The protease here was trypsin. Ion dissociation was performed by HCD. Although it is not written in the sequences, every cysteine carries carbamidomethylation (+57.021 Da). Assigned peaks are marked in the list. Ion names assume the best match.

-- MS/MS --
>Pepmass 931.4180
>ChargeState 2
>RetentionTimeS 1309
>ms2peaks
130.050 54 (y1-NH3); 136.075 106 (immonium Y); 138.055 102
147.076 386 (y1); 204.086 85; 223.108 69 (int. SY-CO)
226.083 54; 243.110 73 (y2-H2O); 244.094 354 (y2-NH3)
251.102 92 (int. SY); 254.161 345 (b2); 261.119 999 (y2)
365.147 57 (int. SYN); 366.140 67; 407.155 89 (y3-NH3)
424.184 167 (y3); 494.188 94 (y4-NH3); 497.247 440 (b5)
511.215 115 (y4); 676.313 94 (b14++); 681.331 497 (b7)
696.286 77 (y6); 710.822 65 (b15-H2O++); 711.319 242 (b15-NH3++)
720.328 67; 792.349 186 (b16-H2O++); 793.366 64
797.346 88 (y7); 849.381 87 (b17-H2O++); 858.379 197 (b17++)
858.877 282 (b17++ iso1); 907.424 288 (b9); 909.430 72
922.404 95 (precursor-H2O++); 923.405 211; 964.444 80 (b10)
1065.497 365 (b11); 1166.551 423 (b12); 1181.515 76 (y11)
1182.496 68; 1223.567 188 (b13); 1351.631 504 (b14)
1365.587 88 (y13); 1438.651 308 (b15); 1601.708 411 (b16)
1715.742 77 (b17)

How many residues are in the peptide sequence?
Residues: 18.

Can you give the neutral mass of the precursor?
Take the m/z, subtract 1.00728, multiply what remains by 2, and you get 1860.821 Da.

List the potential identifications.
RPGGEPSPEGTTGQSYNQ - confident, 99%

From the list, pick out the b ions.
b2, b5, b7, b9, b10, b11, b12, b13, b14, b15, b16 and b17.

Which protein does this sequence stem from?
Fibronectin (FN1, P02751), residues 2426 to 2443.

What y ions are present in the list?
y1, y2, y3, y4, y6, y7, y11 and y13.